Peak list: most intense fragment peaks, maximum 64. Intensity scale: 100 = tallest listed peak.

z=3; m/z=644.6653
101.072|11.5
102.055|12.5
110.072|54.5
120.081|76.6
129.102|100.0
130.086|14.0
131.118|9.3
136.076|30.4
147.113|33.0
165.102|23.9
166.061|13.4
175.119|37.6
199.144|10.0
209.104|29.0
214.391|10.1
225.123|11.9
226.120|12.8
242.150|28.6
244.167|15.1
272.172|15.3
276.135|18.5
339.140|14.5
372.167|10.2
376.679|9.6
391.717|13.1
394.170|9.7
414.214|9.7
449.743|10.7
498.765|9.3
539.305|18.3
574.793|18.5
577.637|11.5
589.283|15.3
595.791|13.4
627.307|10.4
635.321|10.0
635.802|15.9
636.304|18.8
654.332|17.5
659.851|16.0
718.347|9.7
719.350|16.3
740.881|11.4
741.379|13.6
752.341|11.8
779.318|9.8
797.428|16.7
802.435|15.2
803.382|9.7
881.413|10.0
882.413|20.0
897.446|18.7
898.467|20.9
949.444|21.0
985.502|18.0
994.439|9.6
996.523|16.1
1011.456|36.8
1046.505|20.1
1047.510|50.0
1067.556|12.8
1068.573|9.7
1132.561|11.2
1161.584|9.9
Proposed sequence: NSHLYHLAVDKDLHNR (confident, 99%)
Monoisotopic mass: 1930.9762 Da
Intensity explained: 28%
Bond coverage: 11 of 15
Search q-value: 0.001
Protein match: Dihydrolipoyl dehydrogenase (DPMN_117738, A0A9D4GJK4)
Stretches of unproven order: N1-S2, Y5-H6, L13-N15
Ions assigned: 110.072 imm. H, 175.119 y1, 136.076 imm. Y, 897.446 y7, 539.305 y4, 654.332 y5, 797.428 y13(2+), 996.523 y8, 339.140 b3, 741.379 y12(2+)+i, 391.717 y6(2+), 1067.556 y9, 752.341 b6, 577.637 y14(3+), 740.881 y12(2+), 1132.561 b10-H2O, 414.214 HLY internal, 376.679 b6(2+), 498.765 y8(2+)

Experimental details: The analysed material came from Dreissena rostriformis bugensis. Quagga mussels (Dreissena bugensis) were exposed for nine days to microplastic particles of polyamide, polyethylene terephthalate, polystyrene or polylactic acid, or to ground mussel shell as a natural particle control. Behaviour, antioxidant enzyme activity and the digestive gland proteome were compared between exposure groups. Conditions of this sample: material: digestive gland. The peptides come from proteins digested with trypsin. What were the spectra measured on? Q Exactive HF-X.